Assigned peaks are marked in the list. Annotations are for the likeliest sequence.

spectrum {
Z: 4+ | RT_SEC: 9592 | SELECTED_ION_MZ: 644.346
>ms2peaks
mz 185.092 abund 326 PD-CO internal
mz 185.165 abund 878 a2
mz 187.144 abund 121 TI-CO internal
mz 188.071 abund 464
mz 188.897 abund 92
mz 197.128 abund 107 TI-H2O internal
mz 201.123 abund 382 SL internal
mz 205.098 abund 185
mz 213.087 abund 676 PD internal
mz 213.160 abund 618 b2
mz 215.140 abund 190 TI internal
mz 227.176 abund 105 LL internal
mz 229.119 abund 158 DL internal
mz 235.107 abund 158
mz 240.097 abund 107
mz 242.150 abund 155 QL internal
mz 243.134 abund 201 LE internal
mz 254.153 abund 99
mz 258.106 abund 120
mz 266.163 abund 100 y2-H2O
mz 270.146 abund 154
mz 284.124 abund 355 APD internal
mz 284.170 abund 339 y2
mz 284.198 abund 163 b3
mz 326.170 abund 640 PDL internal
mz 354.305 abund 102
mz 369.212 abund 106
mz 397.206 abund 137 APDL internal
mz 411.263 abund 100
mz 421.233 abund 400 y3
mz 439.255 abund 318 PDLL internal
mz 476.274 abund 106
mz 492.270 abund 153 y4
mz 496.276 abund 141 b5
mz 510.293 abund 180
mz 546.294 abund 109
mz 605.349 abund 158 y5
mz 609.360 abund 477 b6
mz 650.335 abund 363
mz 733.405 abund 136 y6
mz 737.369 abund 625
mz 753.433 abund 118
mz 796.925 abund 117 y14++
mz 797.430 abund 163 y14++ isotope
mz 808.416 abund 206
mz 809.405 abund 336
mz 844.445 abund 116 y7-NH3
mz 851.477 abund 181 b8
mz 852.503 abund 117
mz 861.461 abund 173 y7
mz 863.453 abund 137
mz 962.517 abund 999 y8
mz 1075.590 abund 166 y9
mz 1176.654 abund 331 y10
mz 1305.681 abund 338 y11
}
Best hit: LVAPDLLEMSSLETITQQLAHHK
Assignment confidence: secure, 99%
Modified residues: none
Formula: C113H188N30O36S
Theoretical neutral mass: 2573.3523 Da
Intensity explained: 72%
Cleavages seen: 16 of 22
Protein: Nesprin-1 (Syne1, Q6ZWR6)
Organism: Mus musculus
Precursor neutral mass: 2573.355 Da

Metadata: This sample is of Mus musculus origin. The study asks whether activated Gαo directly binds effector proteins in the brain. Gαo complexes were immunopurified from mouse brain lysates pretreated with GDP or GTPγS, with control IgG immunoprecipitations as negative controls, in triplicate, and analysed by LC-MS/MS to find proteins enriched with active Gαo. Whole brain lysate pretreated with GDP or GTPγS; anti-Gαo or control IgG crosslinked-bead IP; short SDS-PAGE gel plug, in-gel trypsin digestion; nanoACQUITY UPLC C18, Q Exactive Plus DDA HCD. Experimental condition: material: whole brain lysate immunoprecipitate; treatment: anti-Gαo IP, GDP; dose: 100 µM nucleotide; extract: gel plug in-gel tryptic digest. Digestion protease: trypsin. Source instrument: Q Exactive Plus.